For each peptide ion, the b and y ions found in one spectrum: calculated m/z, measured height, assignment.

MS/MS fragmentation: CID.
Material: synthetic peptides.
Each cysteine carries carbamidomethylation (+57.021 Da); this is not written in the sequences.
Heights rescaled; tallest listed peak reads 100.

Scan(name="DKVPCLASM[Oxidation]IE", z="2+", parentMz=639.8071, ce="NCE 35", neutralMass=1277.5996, mzs=[244.129, 261.145, 343.198, 408.180, 440.250, 495.212, 509.738, 566.249, 582.294, 600.281, 679.333, 713.365, 784.402, 839.364, 871.434, 936.417, 1018.470, 1035.485, 1131.554], intensities=[11, 9, 36, 4, 2, 30, 7, 63, 2, 10, 9, 33, 45, 4, 6, 100, 16, 24, 11], annotation=["b2", "y2", "b3", "y3", "b4", "y4", "b9²⁺", "y5", "y10²⁺", "b5", "y6", "b6", "b7", "y7", "b8", "y8", "b9", "y9", "b10"])

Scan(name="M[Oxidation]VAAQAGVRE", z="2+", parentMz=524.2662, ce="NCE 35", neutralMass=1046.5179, mzs=[247.111, 304.162, 318.148, 389.185, 401.214, 403.230, 450.740, 460.251, 517.244, 531.289, 588.281, 645.302, 659.347, 730.384, 744.371, 801.421, 900.472], intensities=[25, 38, 37, 14, 2, 9, 71, 56, 14, 34, 18, 5, 30, 54, 24, 100, 9], annotation=["b2", "y2", "b3", "b4", "y8²⁺", "y3", "b9²⁺", "y4", "b5", "y5", "b6", "b7", "y6", "y7", "b8", "y8", "b9"])

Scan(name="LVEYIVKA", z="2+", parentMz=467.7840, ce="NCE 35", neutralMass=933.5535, mzs=[213.160, 218.150, 317.218, 342.202, 361.708, 411.242, 423.260, 430.302, 505.266, 593.366, 618.350, 717.418, 722.408, 821.477, 845.513], intensities=[34, 10, 8, 9, 2, 2, 55, 7, 6, 19, 11, 49, 100, 5, 5], annotation=["b2", "y2", "y3", "b3", "y6²⁺", "y7²⁺", "b7²⁺", "y4", "b4", "y5", "b5", "b6", "y6", "y7", "b7"])

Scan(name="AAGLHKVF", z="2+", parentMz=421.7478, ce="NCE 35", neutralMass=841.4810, mzs=[143.081, 166.086, 200.103, 265.155, 289.674, 313.187, 322.200, 339.208, 350.711, 386.229, 393.250, 450.246, 530.309, 578.341, 643.393, 677.409, 700.414, 771.451], intensities=[14, 41, 14, 23, 13, 6, 9, 57, 100, 45, 22, 13, 51, 24, 5, 50, 24, 2], annotation=["b2", "y1", "b3", "y2", "b6²⁺", "b4", "y5²⁺", "b7²⁺", "y6²⁺", "y7²⁺", "y3", "b5", "y4", "b6", "y5", "b7", "y6", "y7"])

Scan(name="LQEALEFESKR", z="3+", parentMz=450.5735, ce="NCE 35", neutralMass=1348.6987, mzs=[175.119, 242.150, 333.682, 371.193, 390.246, 398.203, 442.230, 454.745, 490.264, 519.289, 554.785, 555.314, 618.815, 666.357, 684.356, 795.400], intensities=[2, 18, 9, 3, 3, 3, 2, 1, 20, 2, 100, 89, 19, 4, 2, 1], annotation=["y1", "b2", "y5²⁺", "b3", "y3", "y6²⁺", "b4", "y7²⁺", "y8²⁺", "y4", "y9²⁺", "b5", "y10²⁺", "y5", "b6", "y6"])

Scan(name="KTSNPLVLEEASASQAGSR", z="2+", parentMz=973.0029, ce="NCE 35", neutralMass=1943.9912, mzs=[319.172, 390.210, 431.225, 518.268, 605.300, 641.362, 676.337, 740.430, 757.894, 763.369, 813.920, 834.406, 842.431, 853.514, 858.432, 885.947, 908.955, 963.449, 982.557, 1092.492, 1111.599, 1182.636, 1205.576, 1269.668, 1304.644, 1340.706, 1417.728, 1427.738, 1514.781, 1555.796, 1626.833, 1628.824, 1715.856, 1770.887, 1816.904], intensities=[2, 4, 4, 3, 16, 7, 14, 28, 2, 29, 1, 30, 2, 17, 1, 2, 2, 35, 5, 47, 9, 9, 100, 4, 27, 6, 6, 2, 38, 2, 2, 4, 5, 2, 2], annotation=["y3", "y4", "b4", "y5", "y6", "b6", "y7", "b7", "y15²⁺", "y8", "b16²⁺", "y9", "b17²⁺", "b8", "y17²⁺", "b18²⁺", "y18²⁺", "y10", "b9", "y11", "b10", "b11", "y12", "b12", "y13", "b13", "y14", "b14", "y15", "b15", "b16", "y16", "y17", "b18", "y18"])

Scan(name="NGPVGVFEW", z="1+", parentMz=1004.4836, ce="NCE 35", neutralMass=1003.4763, mzs=[334.140, 368.193, 425.214, 481.208, 524.283, 580.277, 637.298, 671.351, 736.366, 800.394, 833.419, 890.441], intensities=[5, 6, 12, 8, 46, 6, 25, 34, 5, 100, 85, 39], annotation=["y2", "b4", "b5", "y3", "b6", "y4", "y5", "b7", "y6", "b8", "y7", "y8"])

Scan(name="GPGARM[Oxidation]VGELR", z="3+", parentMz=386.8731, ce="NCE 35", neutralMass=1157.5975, mzs=[155.081, 288.203, 293.642, 343.176, 371.687, 417.246, 436.208, 439.241, 474.267, 502.769, 573.336], intensities=[6, 6, 1, 8, 2, 2, 3, 4, 13, 100, 2], annotation=["b2", "y2", "b6²⁺", "b7²⁺", "b8²⁺", "y3", "b9²⁺", "b5", "y4", "y9²⁺", "y5"])

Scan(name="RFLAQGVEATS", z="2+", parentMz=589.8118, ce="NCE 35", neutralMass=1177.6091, mzs=[207.098, 278.135, 386.727, 407.177, 417.261, 451.248, 486.767, 488.298, 506.246, 537.291, 563.267, 616.357, 673.378, 691.326, 762.363, 772.446, 901.489, 972.526], intensities=[7, 2, 3, 12, 5, 10, 24, 9, 2, 100, 7, 10, 2, 5, 5, 39, 18, 30], annotation=["y2", "y3", "b7²⁺", "y4", "b3", "b8²⁺", "b9²⁺", "b4", "y5", "b10²⁺", "y6", "b5", "b6", "y7", "y8", "b7", "b8", "b9"])

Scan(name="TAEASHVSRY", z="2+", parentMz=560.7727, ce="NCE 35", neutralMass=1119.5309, mzs=[173.092, 182.081, 302.135, 331.174, 338.182, 373.172, 374.690, 410.209, 425.214, 460.204, 470.236, 474.730, 510.249, 524.283, 597.263, 661.342, 696.331, 748.374, 783.363, 819.411, 939.464, 948.453, 1019.490], intensities=[15, 3, 14, 12, 17, 9, 12, 35, 85, 8, 96, 100, 29, 68, 25, 56, 42, 73, 7, 55, 4, 32, 3], annotation=["b2", "y1", "b3", "y5²⁺", "y2", "b4", "y6²⁺", "y7²⁺", "y3", "b5", "b9²⁺", "y8²⁺", "y9²⁺", "y4", "b6", "y5", "b7", "y6", "b8", "y7", "b9", "y8", "y9"])